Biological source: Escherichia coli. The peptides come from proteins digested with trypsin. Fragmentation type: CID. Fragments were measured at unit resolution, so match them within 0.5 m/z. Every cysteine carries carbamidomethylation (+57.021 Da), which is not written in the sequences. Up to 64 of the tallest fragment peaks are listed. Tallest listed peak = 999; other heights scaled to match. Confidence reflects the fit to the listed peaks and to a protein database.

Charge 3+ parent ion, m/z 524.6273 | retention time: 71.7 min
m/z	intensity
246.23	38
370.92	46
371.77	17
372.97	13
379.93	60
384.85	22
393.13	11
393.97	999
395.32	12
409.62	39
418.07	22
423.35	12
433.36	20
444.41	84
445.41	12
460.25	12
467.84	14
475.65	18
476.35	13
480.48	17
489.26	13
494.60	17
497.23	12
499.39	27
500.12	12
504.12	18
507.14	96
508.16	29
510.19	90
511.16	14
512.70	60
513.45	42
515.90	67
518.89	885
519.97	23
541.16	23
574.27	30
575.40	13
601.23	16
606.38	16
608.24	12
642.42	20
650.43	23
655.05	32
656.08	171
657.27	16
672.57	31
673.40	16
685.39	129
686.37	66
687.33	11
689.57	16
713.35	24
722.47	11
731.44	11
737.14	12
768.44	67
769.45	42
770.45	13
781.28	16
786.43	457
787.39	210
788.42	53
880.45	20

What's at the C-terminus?
Residue: lysine (K).

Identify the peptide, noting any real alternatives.
1) LPIVVYTPDNVDVK: 0.99

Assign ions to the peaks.
y2: 246.23
y7²⁺ or b7²⁺: 393.97
y8²⁺: 444.41
precursor-H2O³⁺: 518.89
y5: 574.27
y5+i: 575.40
b6: 685.39
b6+i: 686.37
b13²⁺: 713.35
b7 or y7: 786.43

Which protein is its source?
Ecotin (eco, Q8XE46), residues 133 to 146.

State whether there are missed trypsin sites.
The peptide contains none.

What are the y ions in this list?
y2, y5 and y8.